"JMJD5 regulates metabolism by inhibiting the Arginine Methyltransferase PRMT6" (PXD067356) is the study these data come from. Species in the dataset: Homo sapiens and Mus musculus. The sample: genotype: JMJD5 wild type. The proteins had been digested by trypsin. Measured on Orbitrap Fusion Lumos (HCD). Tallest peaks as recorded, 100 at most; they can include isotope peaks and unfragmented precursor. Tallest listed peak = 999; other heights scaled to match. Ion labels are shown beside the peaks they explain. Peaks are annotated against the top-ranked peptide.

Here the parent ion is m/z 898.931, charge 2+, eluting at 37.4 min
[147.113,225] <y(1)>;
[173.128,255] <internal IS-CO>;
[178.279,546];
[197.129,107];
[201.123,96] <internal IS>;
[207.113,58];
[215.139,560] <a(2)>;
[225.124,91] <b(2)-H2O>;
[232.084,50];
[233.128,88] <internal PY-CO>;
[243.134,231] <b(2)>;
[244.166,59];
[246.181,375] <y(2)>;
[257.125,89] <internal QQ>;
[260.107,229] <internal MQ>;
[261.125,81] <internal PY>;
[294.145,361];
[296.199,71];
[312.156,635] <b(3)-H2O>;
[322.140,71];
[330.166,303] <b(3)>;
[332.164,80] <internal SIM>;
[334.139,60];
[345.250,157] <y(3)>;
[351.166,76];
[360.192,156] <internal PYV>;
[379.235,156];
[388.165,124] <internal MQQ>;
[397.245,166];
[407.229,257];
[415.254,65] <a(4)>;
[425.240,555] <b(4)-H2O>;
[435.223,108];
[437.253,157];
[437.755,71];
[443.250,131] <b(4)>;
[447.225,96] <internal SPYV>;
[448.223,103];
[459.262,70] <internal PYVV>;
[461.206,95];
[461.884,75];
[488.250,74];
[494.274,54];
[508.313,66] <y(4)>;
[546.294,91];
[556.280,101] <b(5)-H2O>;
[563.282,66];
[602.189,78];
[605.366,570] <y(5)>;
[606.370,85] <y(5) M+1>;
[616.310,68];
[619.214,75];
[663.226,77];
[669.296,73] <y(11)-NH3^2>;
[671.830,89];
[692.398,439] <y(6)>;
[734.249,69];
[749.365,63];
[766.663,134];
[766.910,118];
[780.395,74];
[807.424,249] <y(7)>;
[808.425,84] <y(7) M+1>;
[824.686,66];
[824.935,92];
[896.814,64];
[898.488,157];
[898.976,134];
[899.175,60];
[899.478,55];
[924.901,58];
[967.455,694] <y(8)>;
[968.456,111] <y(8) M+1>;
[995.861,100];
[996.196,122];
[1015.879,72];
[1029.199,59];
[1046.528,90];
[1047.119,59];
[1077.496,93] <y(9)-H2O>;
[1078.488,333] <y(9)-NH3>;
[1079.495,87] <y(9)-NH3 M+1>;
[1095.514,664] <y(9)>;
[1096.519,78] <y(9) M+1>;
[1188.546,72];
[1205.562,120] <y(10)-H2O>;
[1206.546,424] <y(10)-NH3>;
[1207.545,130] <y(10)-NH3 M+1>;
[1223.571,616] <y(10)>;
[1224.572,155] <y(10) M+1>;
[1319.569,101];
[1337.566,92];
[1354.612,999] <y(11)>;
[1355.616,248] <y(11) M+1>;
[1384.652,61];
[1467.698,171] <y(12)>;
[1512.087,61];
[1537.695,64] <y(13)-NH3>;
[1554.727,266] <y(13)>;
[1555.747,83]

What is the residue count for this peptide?
It has 15 residues.

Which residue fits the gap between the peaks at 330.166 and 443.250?
Gap: 113.084 | Match: leucine or isoleucine (L/I) | Residue mass: 113.084

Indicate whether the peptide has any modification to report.
Yes, record carbamidomethylation on C8.

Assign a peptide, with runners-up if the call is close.
1) EISIMQQC[+57.0215]DSPYVVK | confident

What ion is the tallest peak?
The ion y(11) accounts for m/z 1354.612: the last 11 residues (MQQCDSPYVVK), charge 1+.

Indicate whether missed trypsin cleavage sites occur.
No missed cleavages.

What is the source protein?
Serine/threonine-protein kinase 3 (STK3, Q13188, Homo sapiens), residues 70 to 84; it is shared, with other genes numbering 1.